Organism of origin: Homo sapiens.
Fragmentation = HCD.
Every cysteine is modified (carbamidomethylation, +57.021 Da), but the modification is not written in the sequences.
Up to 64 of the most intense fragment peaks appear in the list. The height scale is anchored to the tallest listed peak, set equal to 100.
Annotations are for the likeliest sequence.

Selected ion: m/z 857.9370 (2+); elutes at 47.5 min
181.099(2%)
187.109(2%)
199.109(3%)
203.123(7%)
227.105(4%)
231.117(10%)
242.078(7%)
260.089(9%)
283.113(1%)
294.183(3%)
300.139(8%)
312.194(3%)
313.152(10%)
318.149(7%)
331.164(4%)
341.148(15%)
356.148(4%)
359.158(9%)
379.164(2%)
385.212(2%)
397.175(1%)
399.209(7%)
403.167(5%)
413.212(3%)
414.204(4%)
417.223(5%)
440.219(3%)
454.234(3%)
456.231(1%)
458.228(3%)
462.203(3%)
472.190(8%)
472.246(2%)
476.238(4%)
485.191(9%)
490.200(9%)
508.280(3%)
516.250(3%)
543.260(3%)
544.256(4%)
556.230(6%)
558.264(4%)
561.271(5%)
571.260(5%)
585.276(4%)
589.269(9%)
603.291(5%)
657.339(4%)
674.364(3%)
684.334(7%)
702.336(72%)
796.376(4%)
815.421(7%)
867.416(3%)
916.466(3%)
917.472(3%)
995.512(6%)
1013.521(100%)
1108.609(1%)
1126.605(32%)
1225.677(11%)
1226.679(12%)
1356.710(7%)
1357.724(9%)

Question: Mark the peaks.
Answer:
- y4, 476.238
- y6, 702.336
- y7, 815.421
- y8, 916.466
- y10, 1126.605
- y11, 1225.677
- y12, 1356.710
- b3, 260.089
- b4, 359.158
- b5, 490.200
- b6, 589.269
- y4-H2O, 458.228
- b3-H2O, 242.078
- b4-H2O, 341.148
- b5-H2O, 472.190
- b6-H2O, 571.260
- b7-H2O, 684.334
- a4, 331.164
- a5, 462.203
- a6, 561.271
- int(PT-H2O), 181.099
- int(SV), 187.109
- int(PT), 199.109
- int(VM-CO), 203.123
- int(PE), 227.105
- int(VM), 231.117
- int(LPT-H2O), 294.183
- int(SVM-H2O), 300.139
- int(LPT), 312.194
- int(SVM), 318.149
- int(PEE), 356.148
- int(PEEE), 485.191
- int(PEEEA), 556.230
- y11 isotope, 1226.679
- y12 isotope, 1357.724

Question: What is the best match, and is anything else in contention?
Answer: GDSVMVLPTIPEEEAK
Conf.: confident, 99%